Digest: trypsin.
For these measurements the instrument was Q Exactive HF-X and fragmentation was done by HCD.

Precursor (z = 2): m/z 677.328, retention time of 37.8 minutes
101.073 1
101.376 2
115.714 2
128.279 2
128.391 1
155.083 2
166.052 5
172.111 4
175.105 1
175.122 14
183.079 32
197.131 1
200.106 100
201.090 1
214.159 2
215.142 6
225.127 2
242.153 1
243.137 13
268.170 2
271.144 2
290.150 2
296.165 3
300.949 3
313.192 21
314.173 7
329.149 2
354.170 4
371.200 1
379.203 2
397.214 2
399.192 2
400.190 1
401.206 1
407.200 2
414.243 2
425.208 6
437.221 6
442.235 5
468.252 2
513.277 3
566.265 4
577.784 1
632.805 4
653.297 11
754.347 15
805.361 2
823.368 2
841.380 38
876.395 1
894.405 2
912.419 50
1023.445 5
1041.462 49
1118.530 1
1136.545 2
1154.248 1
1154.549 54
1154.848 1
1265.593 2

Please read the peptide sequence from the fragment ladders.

The precursor has m/z 677.328 and charge 2+, which gives a neutral mass of 1352.641 Da.

y ladder from the C-terminus, baseline water + proton = 19.018:
y1 175.122: +156.104 = R
y2 290.150: +115.028 = D
y3 437.221: +147.071 = F
y4 566.265: +129.044 = E
y5 653.297: +87.032 = S
y6 754.347: +101.050 = T
y7 841.380: +87.033 = S
y8 912.419: +71.039 = A
y9 1041.462: +129.043 = E
y10 1154.549: +113.087 = L/I
Remaining mass between the last y ion and MH+: 199.10 = a gap that could be A + Q

b ions in order from the N-terminus, measured from a proton (1.007):
b2 200.106: +199.099 = a gap that could be A + Q
b3 313.192: +113.086 = L/I
b4 442.235: +129.043 = E
b5 513.277: +71.042 = A

What the steps support is (199.099 Da)LEASTSEFDR; they leave the rest open. Read L as L or I.

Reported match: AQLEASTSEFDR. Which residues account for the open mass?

Gap 199.099 -> AQ (199.096)
The whole peptide comes to 1352.621 Da, against 1352.641 measured.

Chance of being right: 99%
Labelled peaks: 101.073 Q immonium | 172.111 a2 | 175.122 y1 | 183.079 b2-NH3 | 200.106 b2 | 201.090 internal-EA | 214.159 internal-QL-CO | 215.142 internal-LE-CO | 225.127 internal-LE-H2O | 242.153 internal-QL | 243.137 internal-LE | 290.150 y2 | 296.165 b3-NH3 | 313.192 b3 | 314.173 internal-LEA | 371.200 internal-QLE | 401.206 internal-LEAS | 414.243 a4 | 425.208 b4-NH3 | 437.221 y3 | 442.235 b4 | 513.277 b5 | 566.265 y4 | 577.784 y10(2+) | 632.805 y11-H2O(2+) | 653.297 y5 | 754.347 y6 | 823.368 y7-H2O | 841.380 y7 | 894.405 y8-H2O | 912.419 y8 | 1023.445 y9-H2O | 1041.462 y9 | 1136.545 y10-H2O | 1154.549 y10 | 1265.593 y11-NH3